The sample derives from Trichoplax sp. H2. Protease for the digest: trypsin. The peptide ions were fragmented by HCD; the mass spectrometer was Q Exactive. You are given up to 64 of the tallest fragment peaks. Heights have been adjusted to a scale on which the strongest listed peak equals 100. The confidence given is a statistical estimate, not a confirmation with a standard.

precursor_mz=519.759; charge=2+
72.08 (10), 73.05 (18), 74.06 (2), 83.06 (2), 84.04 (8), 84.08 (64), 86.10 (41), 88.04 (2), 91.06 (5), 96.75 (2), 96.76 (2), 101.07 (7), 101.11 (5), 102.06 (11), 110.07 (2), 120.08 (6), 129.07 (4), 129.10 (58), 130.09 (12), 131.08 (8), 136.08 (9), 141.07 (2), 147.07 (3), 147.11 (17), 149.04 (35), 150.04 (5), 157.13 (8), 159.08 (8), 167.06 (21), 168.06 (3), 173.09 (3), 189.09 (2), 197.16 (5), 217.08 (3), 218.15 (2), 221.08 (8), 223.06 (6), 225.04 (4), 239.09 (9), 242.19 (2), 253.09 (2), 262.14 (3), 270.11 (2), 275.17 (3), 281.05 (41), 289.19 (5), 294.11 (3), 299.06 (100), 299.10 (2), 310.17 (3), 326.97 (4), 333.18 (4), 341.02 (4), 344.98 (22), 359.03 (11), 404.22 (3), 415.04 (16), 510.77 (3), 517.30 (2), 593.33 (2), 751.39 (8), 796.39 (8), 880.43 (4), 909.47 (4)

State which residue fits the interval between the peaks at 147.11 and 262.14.
The residue matching the gap of 115.03 is aspartate (D), residue mass 115.03.

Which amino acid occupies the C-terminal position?
It is lysine (K).

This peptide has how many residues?
The peptide is 10 residues long.

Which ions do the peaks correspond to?
147.11 y1 +K; 262.14 y2 +D; 333.18 y3 +A; 593.33 y5 +FI; 751.39 y7 +GT; 880.43 y8 +E; 159.08 b2 +AS; 129.10 y1-H2O; 130.09 y1-NH3; 141.07 b2-H2O; 270.11 b3-H2O; 131.08 a2; 74.06 imm. T; 84.04 imm. E-H2O; 84.08 imm. K-NH3; 86.10 imm. L/I; 88.04 imm. D; 101.11 imm. K; 102.06 imm. E; 120.08 imm. F

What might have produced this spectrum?
ASEGTFIADK (confidence 99%)

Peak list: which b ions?
b2.

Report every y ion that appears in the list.
y1, y2, y3, y5, y7 and y8.